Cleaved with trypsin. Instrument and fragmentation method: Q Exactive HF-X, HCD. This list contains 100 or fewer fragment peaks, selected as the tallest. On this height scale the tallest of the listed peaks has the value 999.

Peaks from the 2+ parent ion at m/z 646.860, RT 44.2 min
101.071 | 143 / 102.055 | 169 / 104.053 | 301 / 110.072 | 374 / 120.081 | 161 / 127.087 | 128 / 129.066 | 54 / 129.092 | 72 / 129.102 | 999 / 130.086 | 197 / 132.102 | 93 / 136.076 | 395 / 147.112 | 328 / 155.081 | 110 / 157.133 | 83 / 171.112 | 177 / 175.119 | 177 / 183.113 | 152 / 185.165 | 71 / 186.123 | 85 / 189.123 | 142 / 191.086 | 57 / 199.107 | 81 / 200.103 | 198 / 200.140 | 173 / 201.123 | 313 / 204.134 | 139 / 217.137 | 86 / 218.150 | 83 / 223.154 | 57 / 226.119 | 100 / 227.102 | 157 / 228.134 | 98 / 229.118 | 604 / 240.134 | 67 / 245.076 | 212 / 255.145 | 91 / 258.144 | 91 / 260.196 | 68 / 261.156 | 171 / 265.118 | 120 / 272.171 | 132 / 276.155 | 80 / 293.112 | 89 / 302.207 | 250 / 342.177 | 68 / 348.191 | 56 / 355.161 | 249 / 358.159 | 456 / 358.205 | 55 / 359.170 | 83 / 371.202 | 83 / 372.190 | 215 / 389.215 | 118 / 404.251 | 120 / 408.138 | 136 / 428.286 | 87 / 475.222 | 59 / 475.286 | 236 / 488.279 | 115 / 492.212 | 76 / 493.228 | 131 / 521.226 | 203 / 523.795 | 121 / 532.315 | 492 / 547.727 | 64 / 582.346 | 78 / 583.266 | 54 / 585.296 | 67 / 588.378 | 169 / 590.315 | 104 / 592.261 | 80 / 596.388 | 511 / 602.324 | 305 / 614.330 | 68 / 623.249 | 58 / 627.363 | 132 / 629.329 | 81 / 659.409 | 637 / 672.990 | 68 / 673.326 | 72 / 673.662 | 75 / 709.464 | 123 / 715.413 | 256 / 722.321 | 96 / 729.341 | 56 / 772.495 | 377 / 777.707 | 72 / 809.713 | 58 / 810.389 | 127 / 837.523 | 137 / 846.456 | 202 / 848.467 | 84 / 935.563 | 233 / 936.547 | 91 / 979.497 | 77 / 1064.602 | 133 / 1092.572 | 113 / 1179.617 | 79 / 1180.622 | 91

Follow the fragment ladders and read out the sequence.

Neutral mass 1291.705 Da (precursor m/z 646.860, 2+).

y ladder from the C-terminus, baseline water + proton = 19.018:
y1 147.112: +128.094 = K
y2 276.155: +129.043 = E
y3 404.251: +128.096 = K
y4 475.286: +71.035 = A
y5 588.378: +113.092 = L/I
y6 659.409: +71.031 = A
y7 772.495: +113.086 = L/I
y8 935.563: +163.068 = Y
y9 1064.602: +129.039 = E
y10 1179.617: +115.015 = D
From the last y ion to the intact peptide (MH+): 113.10 = L/I

b series | from N-terminus | start H+ (1.007):
b2 229.118: +228.111 = possibly D + L/I, or E + V, or M + P
b3 358.159: +129.041 = E
b4 521.226: +163.067 = Y

Answer: the peptide is LDEYIAIAKEK, with calculated mass 1291.702 Da. The ladders do not distinguish L from I.

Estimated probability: 99%
Peak identities:
ion	m/z
y(1)-18	129.10
y(6)	659.41
b(2)	229.12
b(3)	358.16
Y immonium	136.08
y(7)	772.50
y(1)	147.11
a(2)	201.12
y(4)	475.29
y(8)	935.56
b(4)	521.23
y(1)-17	130.09
E immonium	102.06
y(5)	588.38
internal-DEY	408.14
y(9)	1064.60
a(4)	493.23
y(9)-18^2+	523.80
y(3)	404.25
y(10)^2+	590.32
y(2)-18	258.14
y(10) iso1	1180.62
y(2)	276.16
y(10)	1179.62
internal-YIA	348.19
Likely also present: MSM[Oxidation]KEVDEQMLNVQNK, charge 3, m/z 647.30; its peaks: y(2) 261.16, y(3) 389.22, y(4) 488.28, y(5) 602.32, b(5) 623.25, y(6) 715.41, b(6) 722.32, y(7) 846.46